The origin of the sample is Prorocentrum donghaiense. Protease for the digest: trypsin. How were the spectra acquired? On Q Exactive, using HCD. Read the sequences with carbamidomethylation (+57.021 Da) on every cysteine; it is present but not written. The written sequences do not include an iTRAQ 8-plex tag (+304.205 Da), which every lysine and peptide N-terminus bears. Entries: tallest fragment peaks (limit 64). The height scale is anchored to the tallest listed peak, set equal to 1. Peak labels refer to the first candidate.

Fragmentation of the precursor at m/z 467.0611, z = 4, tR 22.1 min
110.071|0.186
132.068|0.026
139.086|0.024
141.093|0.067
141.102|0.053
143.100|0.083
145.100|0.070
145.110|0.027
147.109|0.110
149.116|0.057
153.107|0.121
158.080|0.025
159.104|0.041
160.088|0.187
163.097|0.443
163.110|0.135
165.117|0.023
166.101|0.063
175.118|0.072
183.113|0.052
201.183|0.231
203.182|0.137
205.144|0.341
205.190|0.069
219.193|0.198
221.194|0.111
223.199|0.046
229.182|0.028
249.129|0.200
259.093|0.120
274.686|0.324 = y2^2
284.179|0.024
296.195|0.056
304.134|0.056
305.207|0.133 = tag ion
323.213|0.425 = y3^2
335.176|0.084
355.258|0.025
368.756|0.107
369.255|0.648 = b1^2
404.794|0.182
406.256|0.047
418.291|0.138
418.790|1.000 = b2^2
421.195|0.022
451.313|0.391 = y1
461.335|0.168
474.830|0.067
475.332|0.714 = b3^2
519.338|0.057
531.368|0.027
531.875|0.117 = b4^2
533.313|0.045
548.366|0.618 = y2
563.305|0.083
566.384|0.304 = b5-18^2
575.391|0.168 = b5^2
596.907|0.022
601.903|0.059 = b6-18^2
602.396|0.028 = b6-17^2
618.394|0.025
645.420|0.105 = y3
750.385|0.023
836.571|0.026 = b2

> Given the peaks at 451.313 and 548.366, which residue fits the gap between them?
The gap comes to 97.053. The residue that fits is proline (P), residue mass 97.053.

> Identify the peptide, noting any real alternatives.
* KVIISAPPK (prob. 99%)

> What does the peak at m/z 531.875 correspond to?
m/z 531.875 = b4^2; the first 4 residues (KVII), charge 2+.

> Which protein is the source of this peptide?
Glyceraldehyde 3-phosphate dehydrogenase NAD(P) binding domain-containing protein (PCOR1329_LOCUS60992, A0ABN9VUD9, Prorocentrum cordatum), residues 121 to 129; number of other genes with the same peptide: 15.

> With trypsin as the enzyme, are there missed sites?
Yes, 1; the enzyme did not cut after K1.